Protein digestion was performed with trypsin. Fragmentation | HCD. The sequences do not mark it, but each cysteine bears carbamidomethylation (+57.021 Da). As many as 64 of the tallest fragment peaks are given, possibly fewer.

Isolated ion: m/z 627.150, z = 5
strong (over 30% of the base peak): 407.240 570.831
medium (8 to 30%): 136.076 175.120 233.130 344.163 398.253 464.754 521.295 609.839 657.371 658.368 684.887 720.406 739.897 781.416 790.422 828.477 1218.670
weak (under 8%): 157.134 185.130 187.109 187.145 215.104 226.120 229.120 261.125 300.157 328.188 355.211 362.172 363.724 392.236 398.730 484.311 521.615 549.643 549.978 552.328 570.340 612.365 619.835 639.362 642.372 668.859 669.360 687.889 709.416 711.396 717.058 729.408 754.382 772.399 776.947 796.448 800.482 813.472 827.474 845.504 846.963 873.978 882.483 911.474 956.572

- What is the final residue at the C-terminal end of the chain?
  Arginine, i.e. R.

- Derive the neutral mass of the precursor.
  With 1.00728 as the proton mass, (m/z − 1.00728) × 5 = 3130.714 Da.

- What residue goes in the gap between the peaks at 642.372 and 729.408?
  Difference 87.036, in line with serine (S) (residue mass 87.032).

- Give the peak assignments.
  407.240 y7 2+; 570.831 y10 2+; 684.887 y12 2+; 720.406 y13 2+; 521.295 y9 2+; 781.416 b13-H2O 2+; 828.477 b7; 175.120 y1; 464.754 y8 2+; 609.839 b10 2+; 233.130 int. PY-CO; 790.422 b13 2+; 398.253 b3; 344.163 int. PYT-H2O; 136.076 imm. Y; 658.368 b11 2+; 739.897 b12 2+; 1218.670 b10; 187.109 int. SV; 157.134 int. LA-CO; 363.724 y6 2+; 776.947 y14 2+; 800.482 a7; 709.416 y6-NH3; 261.125 int. PY; 911.474 y8-NH3; 229.120 int. ID; 796.448 y7-NH3; 300.157 int. AID; 729.408 b6; 328.188 int. IDV; 813.472 y7; 362.172 int. PYT; 215.104 int. DV; 846.963 b14 2+; 185.130 int. LA; 711.396 b6-H2O; 642.372 b5; 355.211 y6-NH3 2+; 882.483 b15 2+; 398.730 y7-NH3 2+; 956.572 b8; 552.328 b9 2+; 827.474 y15 2+; 619.835 y11-NH3 2+; 612.365 y5-NH3; 226.120 int. PQ

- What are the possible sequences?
  IQRPFSVKFDPYTLAIDVLDSPQAVRR
Confidence: near certain, 99%

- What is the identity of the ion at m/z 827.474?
  The signal at m/z 827.474 corresponds to y15 2+, namely the last 15 residues (TLAIDVLDSPQAVRR), charge 2+.

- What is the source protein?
  Tyrosine 3-monooxygenase (TH, P07101), residues 482 to 508.